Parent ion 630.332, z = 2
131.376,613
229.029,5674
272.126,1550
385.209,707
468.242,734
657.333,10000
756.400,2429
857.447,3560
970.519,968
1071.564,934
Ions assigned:
- y5, 657.33
- y6 +V, 756.40
- y7 +T, 857.45
- b3-H2O, 272.13
- b4-H2O, 385.21
Top hit: STTLTVPEQQR - 99%
Molecular formula: C52H90N16O20
Matched intensity: 67%
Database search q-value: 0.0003
Protein: Regulating synaptic membrane exocytosis protein 1 (RIMS1, Q86UR5)
Protein's organism: Homo sapiens
Measured neutral mass: 1258.649 Da
Order not shown by the fragments: S1-L4, P7-R11

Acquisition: Sample source (organism): Homo sapiens. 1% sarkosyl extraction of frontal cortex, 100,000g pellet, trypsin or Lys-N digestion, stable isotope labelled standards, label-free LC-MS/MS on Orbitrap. Recorded for this sample: material: frontal cortex; clinical group: Alzheimer's disease. Digestion enzyme: trypsin. Spectra from Orbitrap Eclipse, fragmentation method HCD.